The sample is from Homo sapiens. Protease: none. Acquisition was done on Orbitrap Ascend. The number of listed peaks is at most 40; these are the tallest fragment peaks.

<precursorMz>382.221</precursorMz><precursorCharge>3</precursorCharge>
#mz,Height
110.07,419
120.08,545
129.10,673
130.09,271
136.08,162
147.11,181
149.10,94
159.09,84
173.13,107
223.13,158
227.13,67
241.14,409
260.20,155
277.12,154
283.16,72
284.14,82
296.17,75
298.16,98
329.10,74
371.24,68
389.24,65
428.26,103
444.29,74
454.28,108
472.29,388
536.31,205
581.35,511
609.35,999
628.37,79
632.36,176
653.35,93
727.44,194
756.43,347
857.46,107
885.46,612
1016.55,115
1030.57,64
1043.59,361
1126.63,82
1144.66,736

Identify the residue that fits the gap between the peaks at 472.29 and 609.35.
They sit 137.06 apart, and that matches histidine (H) (residue mass 137.06).

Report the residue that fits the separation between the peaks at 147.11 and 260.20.
Gap of 113.09 observed, consistent with residue mass 113.08 for leucine or isoleucine (L/I).

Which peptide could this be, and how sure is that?
RITTHFELK - almost certain, 99%

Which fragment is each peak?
{"y1+": 147.11, "y2+": 260.20, "y3+": 389.24, "y4+": 536.31, "b4+": 472.29, "b5+": 609.35, "b7+": 885.46, "y1-H2O+": 129.10, "y1-NH3+": 130.09, "b4-H2O+": 454.28, "b5-H2O++": 296.17, "a4+": 444.29, "a5+": 581.35, "a7+": 857.46, "prec+": 1144.66, "internal-FE": 277.12, "imm(H)": 110.07, "imm(F)": 120.08}